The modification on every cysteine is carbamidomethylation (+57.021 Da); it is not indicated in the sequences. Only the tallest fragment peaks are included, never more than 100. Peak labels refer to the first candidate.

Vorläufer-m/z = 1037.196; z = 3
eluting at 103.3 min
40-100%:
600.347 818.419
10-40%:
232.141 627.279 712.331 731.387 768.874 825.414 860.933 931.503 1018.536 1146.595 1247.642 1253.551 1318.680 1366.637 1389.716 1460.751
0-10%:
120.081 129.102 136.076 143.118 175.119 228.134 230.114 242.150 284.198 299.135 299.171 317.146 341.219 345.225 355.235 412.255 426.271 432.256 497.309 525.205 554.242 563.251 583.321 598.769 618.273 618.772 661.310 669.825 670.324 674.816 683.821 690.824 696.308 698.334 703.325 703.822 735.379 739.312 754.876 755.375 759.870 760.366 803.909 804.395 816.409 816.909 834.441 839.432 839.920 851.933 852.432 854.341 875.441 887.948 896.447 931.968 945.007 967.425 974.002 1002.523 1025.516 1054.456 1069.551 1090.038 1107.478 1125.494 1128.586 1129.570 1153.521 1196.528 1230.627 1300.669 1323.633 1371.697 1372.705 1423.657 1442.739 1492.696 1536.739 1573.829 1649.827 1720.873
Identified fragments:
y(1)	175.119
y(2)	232.141
y(3)	345.225
y(4)	432.256
y(6)	600.347
y(7)	731.387
y(8)	818.419
y(9)	931.503
y(10)	1018.536
y(11)	1146.595
y(12)	1247.642
y(13)	1318.680
y(14)	1389.716
y(15)	1460.751
y(16)	1573.829
b(7)	739.312
b(8)	854.341
b(9)	967.425
b(10)	1054.456
b(11)	1125.494
b(11)^2	563.251
b(12)	1196.528
b(12)^2	598.769
b(13)	1253.551
b(13)^2	627.279
b(14)	1366.637
b(14)^2	683.821
b(15)	1423.657
b(15)^2	712.331
b(16)	1536.739
b(16)^2	768.874
b(17)	1649.827
b(17)^2	825.414
b(18)	1720.873
b(18)^2	860.933
b(19)^2	896.447
b(20)^2	931.968
b(23)^2	1090.038
y(6)-NH3	583.321
y(11)-H2O	1128.586
y(11)-NH3	1129.570
y(13)-H2O	1300.669
y(14)-H2O	1371.697
y(15)-H2O	1442.739
b(11)-H2O	1107.478
b(11)-H2O^2	554.242
b(13)-H2O^2	618.273
b(14)-H2O^2	674.816
b(15)-H2O^2	703.325
b(15)-NH3^2	703.822
b(16)-H2O^2	759.870
b(16)-NH3^2	760.366
b(17)-H2O^2	816.409
b(17)-NH3^2	816.909
b(18)-H2O^2	851.933
b(19)-NH3^2	887.948
int. GIG	228.134
int. TQ	230.114
int. AGI	242.150
int. IGL	284.198
int. TQS-H2O	299.135
int. AGIG	299.171
int. TQS	317.146
int. GIGL	341.219
int. GLLA	355.235
b(13)-H2O^2 M+1	618.772
b(18)-H2O^2 M+1	852.432
y(14)-H2O M+1	1372.705
Interpretation: DSQ(deam)GHGRDLSAAGIGLLAAATQSLSMPASLGR (moderate, 80%); alternatively DSQGHGR(cit)DLSAAGIGLLAAATQSLSMPASLGR (very weak, 20%)
These differ only in where the modification sits.
Source protein: Matrin-3 (MATR3, P43243)
Location: 13-44
Protein's organism: Homo sapiens

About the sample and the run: Taxon: Homo sapiens. Experimental condition: material: kidney tissue; method: LC-MS/MS, Q Exactive HF. Digestion of the proteins employed trypsin. Fragmentation technique: HCD.